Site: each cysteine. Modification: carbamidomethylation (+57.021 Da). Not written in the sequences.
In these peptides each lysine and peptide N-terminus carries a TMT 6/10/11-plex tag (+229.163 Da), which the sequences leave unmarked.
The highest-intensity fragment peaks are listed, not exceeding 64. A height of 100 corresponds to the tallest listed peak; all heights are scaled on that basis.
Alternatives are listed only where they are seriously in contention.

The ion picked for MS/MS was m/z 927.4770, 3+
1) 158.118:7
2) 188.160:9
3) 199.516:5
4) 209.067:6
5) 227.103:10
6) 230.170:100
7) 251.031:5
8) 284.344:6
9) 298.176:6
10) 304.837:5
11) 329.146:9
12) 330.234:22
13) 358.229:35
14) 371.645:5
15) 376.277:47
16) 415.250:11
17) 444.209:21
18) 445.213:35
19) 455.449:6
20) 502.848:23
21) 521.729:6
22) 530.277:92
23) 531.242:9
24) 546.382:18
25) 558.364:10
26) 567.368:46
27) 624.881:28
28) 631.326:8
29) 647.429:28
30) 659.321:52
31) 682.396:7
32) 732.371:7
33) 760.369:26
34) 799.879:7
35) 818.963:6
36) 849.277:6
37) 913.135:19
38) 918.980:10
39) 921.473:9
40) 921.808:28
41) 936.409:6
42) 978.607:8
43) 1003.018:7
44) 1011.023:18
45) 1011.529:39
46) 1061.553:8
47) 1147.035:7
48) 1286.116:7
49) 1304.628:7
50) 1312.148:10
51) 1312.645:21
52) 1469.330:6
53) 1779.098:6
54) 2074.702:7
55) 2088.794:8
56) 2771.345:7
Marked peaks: 376.277 (y1 +K), 546.382 (y3 +GL), 647.429 (y4 +T), 502.848 (y5++ +K), 567.368 (y6++ +E), 624.881 (y7++ +D), 682.396 (y8++ +D), 918.980 (y13++), 1011.023 (y15++ +PS), 1061.553 (y16++ +T), 358.229 (b1 +Q), 415.250 (b2 +G), 530.277 (b3 +D), 659.321 (b4 +E), 760.369 (b5 +T), 558.364 (y6-H2O++), 330.234 (a1), 631.326 (a4), 732.371 (a5), 921.473 (parent-H2O+++), 921.808 (parent-NH3+++), 230.170 (cleaved tag), 1011.529 (y15++ M+1)
First choice: QGDETPSTNNGSDDEKTGLK
Assignment confidence: firm
Modified residues: only the fixed ones
Elemental formula: C106[13C]12H193N28[15N]3O45
Calculated monoisotopic mass: 2779.4080 Da
Mass error: +0.4 ppm
Share of listed intensity explained: 70%
Cleavages seen: 13 of 19
Protein match: Rab GTPase-activating protein 1 (Rabgap1, A2AWA9)
Location: 31-50
Protein's organism: Mus musculus
Observed mass: 2779.409 Da

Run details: Sample origin: Mus musculus. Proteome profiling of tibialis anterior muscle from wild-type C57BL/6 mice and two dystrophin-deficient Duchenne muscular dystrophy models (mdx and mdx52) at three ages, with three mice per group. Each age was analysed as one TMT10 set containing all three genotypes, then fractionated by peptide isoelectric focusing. Digestion of the proteins employed trypsin. MS2 spectra: HCD, acquired on Q Exactive.